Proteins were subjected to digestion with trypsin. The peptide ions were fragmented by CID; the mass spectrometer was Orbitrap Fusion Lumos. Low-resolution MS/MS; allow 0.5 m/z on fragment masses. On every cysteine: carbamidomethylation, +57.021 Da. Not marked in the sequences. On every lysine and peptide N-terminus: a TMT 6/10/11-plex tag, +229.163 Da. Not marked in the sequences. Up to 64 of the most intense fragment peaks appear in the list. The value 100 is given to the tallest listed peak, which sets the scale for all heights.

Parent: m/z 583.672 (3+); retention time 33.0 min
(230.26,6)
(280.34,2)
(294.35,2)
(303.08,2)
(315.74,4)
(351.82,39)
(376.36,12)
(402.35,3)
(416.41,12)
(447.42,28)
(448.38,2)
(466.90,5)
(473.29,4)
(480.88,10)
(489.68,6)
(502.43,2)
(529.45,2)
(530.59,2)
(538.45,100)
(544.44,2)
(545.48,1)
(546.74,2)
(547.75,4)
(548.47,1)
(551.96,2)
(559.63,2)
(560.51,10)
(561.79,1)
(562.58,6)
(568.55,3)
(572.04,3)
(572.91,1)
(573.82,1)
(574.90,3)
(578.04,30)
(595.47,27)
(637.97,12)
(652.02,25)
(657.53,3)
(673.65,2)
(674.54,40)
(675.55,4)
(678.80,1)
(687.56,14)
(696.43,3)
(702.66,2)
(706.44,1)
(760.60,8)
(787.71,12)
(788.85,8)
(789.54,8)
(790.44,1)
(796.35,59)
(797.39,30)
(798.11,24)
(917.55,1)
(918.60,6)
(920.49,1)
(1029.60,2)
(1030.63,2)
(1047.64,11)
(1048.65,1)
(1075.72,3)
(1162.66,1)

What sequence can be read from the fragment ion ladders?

Precursor m/z 583.672, charge 3+, neutral mass 1747.994 Da.

In the y series, reading runs from the C-terminus and begins at water plus a proton (19.018):
y1 376.36: +357.34 = K(+229.16)
y2 447.42: +71.06 = A
y3 560.51: +113.09 = L/I
y5 789.54: +229.03 = maybe D + N, or Q + T; order not shown
y6 918.60: +129.06 = E
y7 1047.64: +129.04 = E
y8 1162.66: +115.02 = D
Final y -> MH+: 586.34 = K(+229.16) with the terminal +229.16

So far the sequence reads KDEE(229.03 Da)LAK, with masses in place of the unread parts. Leu and Ile weigh the same, so both are written L.

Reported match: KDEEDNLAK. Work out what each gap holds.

Gap 229.03 -> DN (229.070)
Whole peptide: calculated 1747.992 Da, measured 1747.994.

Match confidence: 99%
Labelled peaks: 294.35 b1++, 351.82 b2++, 376.36 y1, 416.41 b3++, 447.42 y2, 448.38 y2 isotope, 480.88 b4++, 529.45 b5-H2O++, 538.45 b5++, 560.51 y3, 578.04 prec-H2O+++, 595.47 b6++, 652.02 b7++, 657.53 y4-NH3, 674.54 y4 or a2, 687.56 b8++, 789.54 y5, 790.44 y5 isotope, 918.60 y6, 1047.64 y7, 1048.65 y7 isotope, 1075.72 b5, 1162.66 y8